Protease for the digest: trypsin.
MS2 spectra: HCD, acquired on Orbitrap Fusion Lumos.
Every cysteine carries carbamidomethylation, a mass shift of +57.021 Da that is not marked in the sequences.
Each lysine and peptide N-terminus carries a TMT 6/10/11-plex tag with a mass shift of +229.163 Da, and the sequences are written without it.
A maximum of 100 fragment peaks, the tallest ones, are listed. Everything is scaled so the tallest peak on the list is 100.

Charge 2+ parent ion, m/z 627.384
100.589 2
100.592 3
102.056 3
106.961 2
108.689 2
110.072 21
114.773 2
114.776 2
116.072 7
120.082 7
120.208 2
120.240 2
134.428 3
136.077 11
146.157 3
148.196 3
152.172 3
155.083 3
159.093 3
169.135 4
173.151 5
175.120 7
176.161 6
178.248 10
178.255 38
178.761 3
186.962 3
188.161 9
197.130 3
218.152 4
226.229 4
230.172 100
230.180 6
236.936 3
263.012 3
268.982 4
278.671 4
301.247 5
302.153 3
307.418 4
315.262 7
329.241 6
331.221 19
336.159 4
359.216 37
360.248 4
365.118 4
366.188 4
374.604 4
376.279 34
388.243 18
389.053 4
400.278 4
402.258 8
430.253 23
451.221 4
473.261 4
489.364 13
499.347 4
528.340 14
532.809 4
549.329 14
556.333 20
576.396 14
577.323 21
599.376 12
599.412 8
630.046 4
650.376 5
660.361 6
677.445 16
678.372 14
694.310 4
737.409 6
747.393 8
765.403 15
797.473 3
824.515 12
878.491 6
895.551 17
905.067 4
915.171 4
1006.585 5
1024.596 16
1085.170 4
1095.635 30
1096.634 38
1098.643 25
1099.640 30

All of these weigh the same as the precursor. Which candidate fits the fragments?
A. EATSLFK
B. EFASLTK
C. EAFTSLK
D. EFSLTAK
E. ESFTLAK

Option: C; peptide: EAFTSLK. Matches (b and y ions) = 6 for A, 6 for B, 12 for C, 5 for D and 5 for E.

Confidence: near certain
Peaks accounted for: imm(E) (102.056), imm(F) (120.082), cleaved tag (230.172), a_1 (331.221), internal FTS (336.159), b_1 (359.216), y_1 (376.279), a_2 (402.258), b_2 (430.253), y_2 (489.364), a_3 (549.329), y_3 (576.396), b_3 (577.323), a_4 (650.376), b_4-H2O (660.361), y_4 (677.445), b_4 (678.372), a_5 (737.409), b_5-H2O (747.393), b_5 (765.403), y_5 (824.515), b_6 (878.491), y_6 (895.551)